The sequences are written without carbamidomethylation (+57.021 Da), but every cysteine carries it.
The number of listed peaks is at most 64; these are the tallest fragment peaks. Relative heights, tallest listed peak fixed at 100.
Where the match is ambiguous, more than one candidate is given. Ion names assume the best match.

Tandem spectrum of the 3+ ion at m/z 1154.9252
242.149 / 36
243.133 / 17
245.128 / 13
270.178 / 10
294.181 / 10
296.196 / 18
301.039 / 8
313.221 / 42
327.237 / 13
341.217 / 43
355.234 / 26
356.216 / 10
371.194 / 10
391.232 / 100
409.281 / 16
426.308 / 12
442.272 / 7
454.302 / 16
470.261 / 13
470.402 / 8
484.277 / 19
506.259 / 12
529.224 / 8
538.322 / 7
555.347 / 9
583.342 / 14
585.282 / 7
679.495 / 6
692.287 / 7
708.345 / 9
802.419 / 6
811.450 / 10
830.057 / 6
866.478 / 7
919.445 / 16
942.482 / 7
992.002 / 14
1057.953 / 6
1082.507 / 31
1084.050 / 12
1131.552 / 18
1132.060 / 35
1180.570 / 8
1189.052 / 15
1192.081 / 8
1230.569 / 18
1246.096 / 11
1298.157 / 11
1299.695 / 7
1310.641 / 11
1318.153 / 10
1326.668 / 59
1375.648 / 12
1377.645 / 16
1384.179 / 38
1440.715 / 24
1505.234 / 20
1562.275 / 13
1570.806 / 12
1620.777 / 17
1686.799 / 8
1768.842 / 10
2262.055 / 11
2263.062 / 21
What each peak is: y2 294.181; y3 391.232; y4 506.259; y6 708.345; y8 919.445; y9 1082.507; y14 1620.777; y17²⁺ 992.002; y19²⁺ 1084.050; y23²⁺ 1298.157; y24²⁺ 1326.668; y25²⁺ 1384.179; y26²⁺ 1440.715; y27²⁺ 1505.234; b4 341.217; b5 454.302; b6 583.342; b8 811.450; y24-NH3²⁺ 1318.153; y25-NH3²⁺ 1375.648; a4 313.221; a5 426.308; a6 555.347; int(GAL) 242.149; int(LE) 243.133; int(FP) 245.128; int(GALL) 355.234; int(LLE) 356.216; int(PNTTD) 529.224
Rank 1: VGALLELDGPTTEALSKFPVRADYPNTTDPFK (0.90)
Precursor error: -5.2 ppm
Matched intensity: 62%
Cleavages seen: 15 of 31
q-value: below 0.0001
Protein: Cyanate hydratase (cynS, A0A0K2GAS4)
Location: 53-84
Order taken from the database: V1-L4, P10-E13, A14-L15, S16-F18, P19-D23, P25-N26, F31-K32

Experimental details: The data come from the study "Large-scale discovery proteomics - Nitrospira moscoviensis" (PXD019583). Species of origin: Nitrospira moscoviensis. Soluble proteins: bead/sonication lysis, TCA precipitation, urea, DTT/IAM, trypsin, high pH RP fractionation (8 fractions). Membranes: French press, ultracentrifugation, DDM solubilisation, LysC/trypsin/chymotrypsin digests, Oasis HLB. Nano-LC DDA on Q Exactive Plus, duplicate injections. The sample: run type: fraction series; strain: M-1; genome: NZ_CP011801.1; material: cells; medium: NOB mineral salts medium with nitrite; setting: membrane bioreactor, steady state; extract: soluble protein fraction, high pH reversed-phase fractionated; fraction: high pH fraction 6. The proteins were cleaved with trypsin.